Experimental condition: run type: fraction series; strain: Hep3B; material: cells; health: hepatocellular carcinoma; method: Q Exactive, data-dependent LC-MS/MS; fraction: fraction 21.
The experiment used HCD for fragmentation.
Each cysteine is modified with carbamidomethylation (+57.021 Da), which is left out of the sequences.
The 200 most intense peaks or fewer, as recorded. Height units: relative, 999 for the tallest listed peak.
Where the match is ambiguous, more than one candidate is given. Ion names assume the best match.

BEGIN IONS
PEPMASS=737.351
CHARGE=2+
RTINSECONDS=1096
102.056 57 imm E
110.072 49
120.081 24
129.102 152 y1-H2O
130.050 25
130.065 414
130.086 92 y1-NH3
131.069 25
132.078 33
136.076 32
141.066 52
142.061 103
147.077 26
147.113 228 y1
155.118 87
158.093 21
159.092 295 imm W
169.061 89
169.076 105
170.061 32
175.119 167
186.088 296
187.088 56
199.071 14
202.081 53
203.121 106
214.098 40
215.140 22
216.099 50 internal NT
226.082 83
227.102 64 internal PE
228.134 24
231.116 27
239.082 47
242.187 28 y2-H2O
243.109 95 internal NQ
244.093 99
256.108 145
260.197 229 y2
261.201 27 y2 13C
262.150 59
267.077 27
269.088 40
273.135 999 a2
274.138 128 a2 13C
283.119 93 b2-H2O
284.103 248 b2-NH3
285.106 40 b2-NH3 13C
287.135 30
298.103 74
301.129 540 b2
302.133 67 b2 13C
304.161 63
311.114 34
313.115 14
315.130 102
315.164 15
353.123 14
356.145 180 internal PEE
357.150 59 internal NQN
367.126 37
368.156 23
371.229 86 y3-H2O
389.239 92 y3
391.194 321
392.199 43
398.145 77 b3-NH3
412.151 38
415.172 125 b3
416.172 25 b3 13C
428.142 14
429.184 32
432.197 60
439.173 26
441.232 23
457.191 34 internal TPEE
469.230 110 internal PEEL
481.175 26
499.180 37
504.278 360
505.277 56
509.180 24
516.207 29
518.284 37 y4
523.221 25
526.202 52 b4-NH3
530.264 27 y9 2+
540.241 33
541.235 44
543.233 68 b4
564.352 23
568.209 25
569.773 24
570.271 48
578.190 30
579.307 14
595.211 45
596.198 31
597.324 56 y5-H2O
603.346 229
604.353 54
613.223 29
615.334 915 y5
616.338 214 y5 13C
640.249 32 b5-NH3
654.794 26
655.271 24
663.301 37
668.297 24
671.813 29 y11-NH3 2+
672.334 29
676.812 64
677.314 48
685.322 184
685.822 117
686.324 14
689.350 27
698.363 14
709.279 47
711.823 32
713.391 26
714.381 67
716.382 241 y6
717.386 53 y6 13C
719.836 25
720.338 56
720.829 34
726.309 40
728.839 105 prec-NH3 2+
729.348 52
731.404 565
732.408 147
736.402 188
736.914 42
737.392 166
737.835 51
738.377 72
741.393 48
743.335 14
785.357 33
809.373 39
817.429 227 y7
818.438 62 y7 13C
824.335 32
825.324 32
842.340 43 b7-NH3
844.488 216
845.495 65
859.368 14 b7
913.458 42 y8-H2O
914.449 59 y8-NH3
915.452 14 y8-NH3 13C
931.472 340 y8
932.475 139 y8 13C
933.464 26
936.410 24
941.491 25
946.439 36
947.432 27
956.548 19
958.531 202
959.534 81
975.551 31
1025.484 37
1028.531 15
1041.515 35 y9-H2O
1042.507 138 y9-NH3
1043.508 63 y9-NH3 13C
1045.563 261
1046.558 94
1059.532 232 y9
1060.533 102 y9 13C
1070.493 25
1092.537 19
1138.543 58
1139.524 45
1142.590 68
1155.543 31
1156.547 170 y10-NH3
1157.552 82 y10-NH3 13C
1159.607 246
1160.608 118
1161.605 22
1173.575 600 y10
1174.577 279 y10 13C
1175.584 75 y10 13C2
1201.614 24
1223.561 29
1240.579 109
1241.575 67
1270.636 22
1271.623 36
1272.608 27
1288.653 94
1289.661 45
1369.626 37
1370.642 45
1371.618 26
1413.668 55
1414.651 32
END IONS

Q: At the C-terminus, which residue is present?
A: That is lysine (K).

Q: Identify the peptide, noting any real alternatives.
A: NWNQNTTPEELK (confident, 99%)